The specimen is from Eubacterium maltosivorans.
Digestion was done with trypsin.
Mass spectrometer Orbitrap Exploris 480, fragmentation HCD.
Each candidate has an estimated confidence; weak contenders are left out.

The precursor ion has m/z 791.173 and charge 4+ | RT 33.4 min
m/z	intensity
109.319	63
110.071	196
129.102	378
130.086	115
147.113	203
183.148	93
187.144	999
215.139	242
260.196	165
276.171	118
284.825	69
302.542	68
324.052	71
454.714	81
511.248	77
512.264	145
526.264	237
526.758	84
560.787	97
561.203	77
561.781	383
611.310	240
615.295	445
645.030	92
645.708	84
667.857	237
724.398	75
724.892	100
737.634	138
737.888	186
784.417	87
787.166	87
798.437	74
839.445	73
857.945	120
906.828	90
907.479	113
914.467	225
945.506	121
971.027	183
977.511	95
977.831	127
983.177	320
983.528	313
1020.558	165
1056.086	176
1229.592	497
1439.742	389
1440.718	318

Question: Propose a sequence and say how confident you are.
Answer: TLNDDKNIHAVLIFKPLPEQLDEEEIK - 99%

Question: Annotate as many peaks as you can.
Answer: a2 at 187.14 | y10 at 1229.59 | y10++ at 615.30 | y12 at 1439.74 | b10++ at 561.78 | y1-H2O at 129.10 | y25+++ at 983.18 | b2 at 215.14 | b11++ at 611.31 | b12++ at 667.86 | b9++ at 526.26 | b8 at 914.47 | y1 at 147.11 | Imm-H at 110.07 | y16++ at 971.03 | y18++ at 1056.09 | y2 at 260.20 | y17++ at 1020.56 | y14++ at 857.95 | internal FK at 276.17 | y1-NH3 at 130.09 | b17+++ at 645.03 | y23+++ at 906.83 | y13++ at 784.42 | b13++ at 724.40

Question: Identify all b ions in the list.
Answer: b2, b8, b9, b10, b11, b12, b13 and b17.

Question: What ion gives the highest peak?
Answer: The identity of the m/z 187.144 peak is a2: the first 2 residues (TL), charge 1+, minus CO.

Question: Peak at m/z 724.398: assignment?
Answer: Ion: b13++. m/z: 724.398. Corresponds to the first 13 residues (TLNDDKNIHAVLI), charge 2+.